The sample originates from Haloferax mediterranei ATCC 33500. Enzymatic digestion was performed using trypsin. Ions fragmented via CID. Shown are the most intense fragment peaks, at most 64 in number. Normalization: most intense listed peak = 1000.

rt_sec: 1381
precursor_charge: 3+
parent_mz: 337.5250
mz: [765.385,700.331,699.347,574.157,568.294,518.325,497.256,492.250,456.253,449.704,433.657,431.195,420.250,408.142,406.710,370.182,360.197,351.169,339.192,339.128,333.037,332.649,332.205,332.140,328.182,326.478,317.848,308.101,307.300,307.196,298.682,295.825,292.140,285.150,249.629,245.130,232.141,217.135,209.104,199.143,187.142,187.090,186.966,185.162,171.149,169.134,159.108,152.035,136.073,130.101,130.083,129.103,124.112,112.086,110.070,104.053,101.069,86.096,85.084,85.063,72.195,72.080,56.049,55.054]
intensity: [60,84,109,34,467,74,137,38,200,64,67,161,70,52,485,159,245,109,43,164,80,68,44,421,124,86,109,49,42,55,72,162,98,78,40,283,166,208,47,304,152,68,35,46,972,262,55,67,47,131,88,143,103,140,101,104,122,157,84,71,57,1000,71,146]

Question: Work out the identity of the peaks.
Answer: 232.14 is y2 | 360.20 is y3 | 497.26 is y4 | 568.29 is y5 | 699.35 is y6 | 406.71 is y7^2+ | 456.25 is y8^2+ | 199.14 is b2 | 171.15 is a2 | 209.10 is int. AH | 217.14 is int. LM-28 | 245.13 is int. LM | 72.08 is V immonium | 86.10 is L/I immonium | 101.07 is Q immonium | 104.05 is M immonium | 110.07 is H immonium | 112.09 is R-17 immonium

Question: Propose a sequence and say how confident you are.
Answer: VVLMAHQGR
Reliability: high

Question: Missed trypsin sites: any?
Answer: Missed cleavages: none.